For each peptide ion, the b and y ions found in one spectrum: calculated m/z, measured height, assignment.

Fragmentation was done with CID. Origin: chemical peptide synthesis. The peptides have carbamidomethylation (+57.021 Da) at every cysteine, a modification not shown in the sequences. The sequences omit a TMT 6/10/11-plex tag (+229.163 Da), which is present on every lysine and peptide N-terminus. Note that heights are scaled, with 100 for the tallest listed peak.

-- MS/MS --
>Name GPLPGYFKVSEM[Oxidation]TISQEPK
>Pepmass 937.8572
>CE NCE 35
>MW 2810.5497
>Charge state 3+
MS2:
473.328=89 = y2 | 497.328=11 = b3 | 659.900=22 = b8++ | 709.434=33 = b9++ | 730.430=11 = y4 | 817.462=100 = y5 | 998.055=33 = b14++ | 1041.571=11 = b15++ | 1158.121=33 = y16++ | 1170.121=56 = b17++

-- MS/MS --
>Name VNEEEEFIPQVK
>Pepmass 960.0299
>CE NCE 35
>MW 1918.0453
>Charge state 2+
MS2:
329.239=3 = b1 | 376.276=13 = y1 | 443.282=3 = b2 | 475.344=10 = y2 | 545.329=1 = y7++ | 572.324=7 = b3 | 603.403=3 = y3 | 700.456=100 = y4 | 701.367=38 = b4 | 813.540=12 = y5
830.409=15 = b5 | 959.452=2 = b6 | 1089.651=7 = y7 | 1106.520=46 = b7 | 1218.693=7 = y8 | 1219.604=69 = b8 | 1347.736=4 = y9 | 1444.716=3 = b10 | 1476.778=1 = y10 | 1543.784=3 = b11
1590.821=4 = y11

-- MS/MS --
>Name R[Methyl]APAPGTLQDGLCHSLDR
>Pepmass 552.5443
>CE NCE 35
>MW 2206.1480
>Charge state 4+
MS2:
175.119=7 = y1 | 290.146=2 = y2 | 314.164=5 = y5++ | 320.211=3 = b4++ | 368.737=1 = b5++ | 394.179=16 = y6++ | 397.248=3 = b6++ | 400.287=4 = b1 | 400.852=2 = y10+++ | 403.230=6 = y3
447.772=9 = b7++ | 450.721=4 = y7++ | 471.324=2 = b2 | 472.230=3 = y12+++ | 479.232=30 = y8++ | 490.262=24 = y4 | 491.237=13 = y13+++ | 504.314=13 = b8++ | 523.588=11 = y14+++ | 536.746=16 = y9++
547.267=1 = y15+++ | 568.377=14 = b3 | 573.305=7 = b14+++ | 579.618=2 = y16+++ | 602.316=9 = b15+++ | 603.297=4 = y17+++ | 625.856=100 = b10++ | 627.321=68 = y5 | 639.414=4 = b4 | 640.010=5 = b16+++
654.367=66 = b11++ | 657.317=2 = y11++ | 710.909=35 = b12++ | 736.467=3 = b5 | 784.878=3 = y14++ | 787.352=15 = y6 | 790.924=16 = b13++ | 793.488=2 = b6 | 894.536=1 = b7 | 900.436=2 = y7
957.457=2 = y8 | 1072.484=1 = y9

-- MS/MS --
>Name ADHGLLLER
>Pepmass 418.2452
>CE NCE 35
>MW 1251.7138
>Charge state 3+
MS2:
175.119=24 = y1 | 265.668=1 = y4++ | 277.150=44 = b3++ | 301.207=5 = b1 | 304.162=7 = y2 | 305.661=100 = b4++ | 350.721=1 = y6++ | 362.203=71 = b5++ | 475.287=15 = b7++ | 476.764=2 = y8++
530.330=76 = y4 | 539.808=19 = b8++ | 553.293=9 = b3 | 610.315=11 = b4 | 643.414=16 = y5 | 700.435=27 = y6 | 723.399=3 = b5

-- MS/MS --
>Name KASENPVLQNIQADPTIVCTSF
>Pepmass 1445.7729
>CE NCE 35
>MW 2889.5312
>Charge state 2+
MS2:
514.197=2 = y4 | 587.428=9 = b1 | 613.265=2 = y5 | 658.465=6 = b2 | 726.349=2 = y6 | 745.497=3 = b3 | 827.397=10 = y7 | 874.540=18 = b4 | 891.020=18 = b12++ | 924.450=30 = y8
926.538=15 = b13++ | 984.052=100 = b14++ | 988.583=48 = b5 | 1039.476=4 = y9 | 1083.102=8 = b16++ | 1085.635=7 = b6 | 1110.514=2 = y10 | 1139.644=17 = b17++ | 1184.704=38 = b7 | 1189.178=10 = b18++
1238.572=4 = y11 | 1269.193=3 = b19++ | 1297.788=40 = b8 | 1319.717=1 = b20++ | 1351.656=2 = y12 | 1363.233=1 = b21++ | 1425.847=11 = b9 | 1465.699=1 = y13 | 1539.890=26 = b10 | 1593.758=2 = y14
1652.974=41 = b11 | 1706.842=2 = y15 | 1781.032=27 = b12 | 1852.069=26 = b13 | 1902.963=4 = y17 | 1967.096=83 = b14

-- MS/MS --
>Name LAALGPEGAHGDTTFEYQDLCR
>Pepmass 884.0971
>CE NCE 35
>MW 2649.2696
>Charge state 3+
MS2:
335.150=3 = y2 | 343.254=16 = b1 | 414.291=23 = b2 | 448.234=39 = y3 | 485.328=29 = b3 | 492.216=3 = y7++ | 563.261=26 = y4 | 573.827=32 = b10++ | 598.413=45 = b4 | 602.338=29 = b11++
655.434=48 = b5 | 659.851=71 = b12++ | 691.319=13 = y5 | 710.375=23 = b13++ | 752.487=16 = b6 | 760.899=10 = b14++ | 821.352=81 = y13++ | 834.433=16 = b15++ | 854.383=81 = y6 | 856.870=29 = y14++
898.954=48 = b16++ | 938.551=26 = b8 | 980.486=26 = b17++ | 983.425=32 = y7 | 998.429=13 = y17++ | 1009.588=100 = b9 | 1026.939=26 = y18++ | 1044.515=23 = b18++ | 1083.481=10 = y19++ | 1102.029=84 = b19++
1119.000=16 = y20++ | 1130.494=39 = y8 | 1146.647=13 = b10 | 1154.519=19 = y21++ | 1158.571=10 = b20++ | 1231.541=29 = y9 | 1238.586=45 = b21++ | 1332.589=32 = y10 | 1447.616=16 = y11 | 1504.637=61 = y12
1641.696=10 = y13

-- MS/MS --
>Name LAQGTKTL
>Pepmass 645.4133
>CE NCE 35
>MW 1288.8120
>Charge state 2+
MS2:
343.254=56 = b1 | 414.291=43 = b2 | 529.342=83 = b6++ | 542.350=44 = b3 | 579.866=85 = b7++ | 590.407=17 = y3 | 599.371=11 = b4 | 691.455=13 = y4 | 700.419=11 = b5 | 748.477=65 = y5
876.535=44 = y6 | 947.572=100 = y7

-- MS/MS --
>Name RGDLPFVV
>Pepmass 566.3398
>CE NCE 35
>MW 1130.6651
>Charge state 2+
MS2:
217.155=4 = y2 | 336.206=2 = b4++ | 384.732=7 = b5++ | 386.271=3 = b1 | 443.293=1 = b2 | 458.266=40 = b6++ | 461.276=6 = y4 | 507.800=100 = b7++ | 574.360=5 = y5 | 671.404=9 = b4
915.525=12 = b6 | 1014.593=1 = b7

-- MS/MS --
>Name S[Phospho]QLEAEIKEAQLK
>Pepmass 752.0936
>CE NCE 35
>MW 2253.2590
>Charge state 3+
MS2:
376.276=2 = y1 | 489.360=2 = y2 | 587.882=1 = y6++ | 617.418=2 = y3 | 638.311=1 = b3 | 644.424=4 = y7++ | 688.456=3 = y4 | 708.945=1 = y8++ | 719.391=100 = b8++ | 744.464=2 = y9++
783.913=2 = b9++ | 808.985=3 = y10++ | 817.498=1 = y5 | 819.431=1 = b10++ | 865.527=2 = y11++ | 883.461=1 = b11++ | 929.556=3 = y12++ | 967.434=1 = b6

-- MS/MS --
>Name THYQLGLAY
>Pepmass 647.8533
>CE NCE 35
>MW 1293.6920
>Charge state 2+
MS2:
253.118=3 = y2 | 366.202=2 = y3 | 380.203=11 = b4++ | 423.224=4 = y4 | 436.745=13 = b5++ | 465.256=100 = b6++ | 468.277=4 = b2 | 521.798=98 = b7++ | 536.308=4 = y5 | 557.316=98 = b8++
631.340=5 = b3 | 759.399=10 = b4 | 827.430=1 = y7 | 872.483=9 = b5 | 929.504=5 = b6 | 1042.588=3 = b7